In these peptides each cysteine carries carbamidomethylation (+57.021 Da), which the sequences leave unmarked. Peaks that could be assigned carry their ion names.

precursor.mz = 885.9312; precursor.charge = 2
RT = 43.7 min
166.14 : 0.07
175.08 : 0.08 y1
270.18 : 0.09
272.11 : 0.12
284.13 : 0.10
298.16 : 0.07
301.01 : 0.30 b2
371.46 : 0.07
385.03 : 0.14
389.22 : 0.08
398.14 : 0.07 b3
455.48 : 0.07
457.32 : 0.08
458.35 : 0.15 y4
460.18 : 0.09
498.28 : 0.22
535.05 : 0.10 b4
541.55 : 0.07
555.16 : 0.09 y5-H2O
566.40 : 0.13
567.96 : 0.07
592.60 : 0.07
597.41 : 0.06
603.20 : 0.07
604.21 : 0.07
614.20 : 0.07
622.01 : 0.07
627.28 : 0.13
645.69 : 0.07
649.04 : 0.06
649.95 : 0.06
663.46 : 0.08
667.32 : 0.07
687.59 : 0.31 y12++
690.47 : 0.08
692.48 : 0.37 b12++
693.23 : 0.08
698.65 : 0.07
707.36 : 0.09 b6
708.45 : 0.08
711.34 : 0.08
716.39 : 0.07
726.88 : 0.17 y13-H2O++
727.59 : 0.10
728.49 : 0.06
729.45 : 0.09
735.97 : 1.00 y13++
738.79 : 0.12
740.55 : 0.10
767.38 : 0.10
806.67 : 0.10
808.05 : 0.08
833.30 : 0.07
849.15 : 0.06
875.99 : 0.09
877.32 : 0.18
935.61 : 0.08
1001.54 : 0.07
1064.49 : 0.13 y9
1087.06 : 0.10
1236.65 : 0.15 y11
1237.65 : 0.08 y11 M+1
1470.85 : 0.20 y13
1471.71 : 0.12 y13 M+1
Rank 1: YHPHGDQSIYDALVR [secure, 99%]
PTMs: none; Molecular formula: C79H115N23O24; Bond coverage: 7 of 14; Protein: DNA gyrase subunit A (gyrA, A0A1P8QMZ6); Protein's organism: Methylorubrum extorquens

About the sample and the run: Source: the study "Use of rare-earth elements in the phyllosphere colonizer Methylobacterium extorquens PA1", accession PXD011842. Origin (species): Methylorubrum extorquens PA1. Recorded for this sample: strain: PA1; material: bacterial cells. The proteins had been digested by trypsin. The instrument in this experiment was Orbitrap Fusion; ions were fragmented by HCD. Fragment tolerance: 0.5 m/z.